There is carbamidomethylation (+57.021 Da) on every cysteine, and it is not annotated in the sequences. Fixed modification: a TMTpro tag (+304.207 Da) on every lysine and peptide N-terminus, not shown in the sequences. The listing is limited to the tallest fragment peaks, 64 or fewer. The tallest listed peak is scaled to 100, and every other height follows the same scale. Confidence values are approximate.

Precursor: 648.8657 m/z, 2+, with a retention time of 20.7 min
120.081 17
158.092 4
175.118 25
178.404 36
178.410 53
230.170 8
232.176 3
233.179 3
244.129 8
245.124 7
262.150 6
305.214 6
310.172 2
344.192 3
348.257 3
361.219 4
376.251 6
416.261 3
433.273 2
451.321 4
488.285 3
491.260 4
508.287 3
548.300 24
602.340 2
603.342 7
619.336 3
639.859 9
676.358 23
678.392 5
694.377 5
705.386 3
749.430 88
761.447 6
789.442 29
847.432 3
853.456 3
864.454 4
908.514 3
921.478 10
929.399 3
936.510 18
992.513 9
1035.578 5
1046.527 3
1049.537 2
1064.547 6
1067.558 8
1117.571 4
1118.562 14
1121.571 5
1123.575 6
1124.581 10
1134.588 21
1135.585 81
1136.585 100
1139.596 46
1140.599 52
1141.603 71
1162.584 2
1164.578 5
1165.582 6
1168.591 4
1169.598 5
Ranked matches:
1. AGDAGIFVSR (prob. 99%)
Mods: only the fixed ones | Chemical formula: C51[13C]7H94N14[15N]2O17 | Theoretical neutral mass: 1295.7158 Da | Explained intensity: 34% | Bonds covered: 9 of 9 | Protein: Protein scribble homolog (SCRIB, Q14160) | Organism: Homo sapiens | Order not shown by the fragments: none
Peak annotations: {"175.12": "y1", "262.15": "y2", "361.22": "y3", "508.29": "y4", "678.39": "y6", "749.43": "y7", "864.45": "y8", "921.48": "y9", "376.25": "b1", "433.27": "b2", "548.30": "b3", "619.34": "b4", "676.36": "b5", "789.44": "b6", "936.51": "b7", "1035.58": "b8", "158.09": "y1-NH3", "245.12": "y2-NH3", "344.19": "y3-NH3", "491.26": "y4-NH3", "847.43": "y8-NH3", "348.26": "a1", "761.45": "a6", "908.51": "a7", "639.86": "p-H2O++", "120.08": "imm. F", "305.21": "whole tag"}

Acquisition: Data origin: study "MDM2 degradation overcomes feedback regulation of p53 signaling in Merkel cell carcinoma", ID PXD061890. Sampled organism(s): Homo sapiens. The protein sample was treated with trypsin for digestion. The instrument was Orbitrap Fusion Lumos, and the fragmentation method was HCD.